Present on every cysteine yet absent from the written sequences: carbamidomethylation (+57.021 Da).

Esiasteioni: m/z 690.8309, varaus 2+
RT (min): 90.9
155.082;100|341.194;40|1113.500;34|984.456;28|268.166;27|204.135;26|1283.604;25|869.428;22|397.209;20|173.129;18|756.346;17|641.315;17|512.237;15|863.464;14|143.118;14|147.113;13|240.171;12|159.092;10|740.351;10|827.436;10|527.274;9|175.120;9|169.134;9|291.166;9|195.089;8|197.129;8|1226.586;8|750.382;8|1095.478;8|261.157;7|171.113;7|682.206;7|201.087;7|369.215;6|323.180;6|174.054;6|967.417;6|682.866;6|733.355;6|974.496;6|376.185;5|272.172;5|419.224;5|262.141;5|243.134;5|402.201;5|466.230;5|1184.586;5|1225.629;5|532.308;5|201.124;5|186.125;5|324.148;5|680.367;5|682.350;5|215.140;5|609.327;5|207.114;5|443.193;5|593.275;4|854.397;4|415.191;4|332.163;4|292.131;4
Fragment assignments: 143.118 -> internal-GI-CO; 147.113 -> y1; 155.082 -> b2; 159.092 -> immonium W; 171.113 -> internal-GI; 186.125 -> y2-H2O; 195.089 -> internal-HG; 204.135 -> y2; 215.140 -> internal-IE-CO; 240.171 -> a3; 243.134 -> internal-IE; 268.166 -> b3; 324.148 -> internal-WH; 341.194 -> y3; 369.215 -> a4; 397.209 -> b4; 512.237 -> b5; 527.274 -> y4; 641.315 -> y5; 740.351 -> b7; 756.346 -> y6; 854.397 -> b8; 869.428 -> y7; 984.456 -> y8; 1113.500 -> y9; 1226.586 -> y10; 1283.604 -> y11
Sequence: PGIEDLDNWHGK (prob. 0.99)
Theoretical neutral mass: 1379.6470 Da
Error: +0.2 ppm
Bond coverage: 11 of 11
Protein: transketolase (692848, Q2F645)
Residues: 249-260
Termini: one end was not made by the enzyme
Order taken from the database: none

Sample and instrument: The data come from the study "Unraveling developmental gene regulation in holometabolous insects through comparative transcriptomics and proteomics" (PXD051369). Biological source: Bombyx mori. Conditions of this sample: material: whole animal; time: egg, freshly laid (white); stage: egg. Proteins were digested with trypsin. Instrument: Orbitrap Exploris 480, HCD.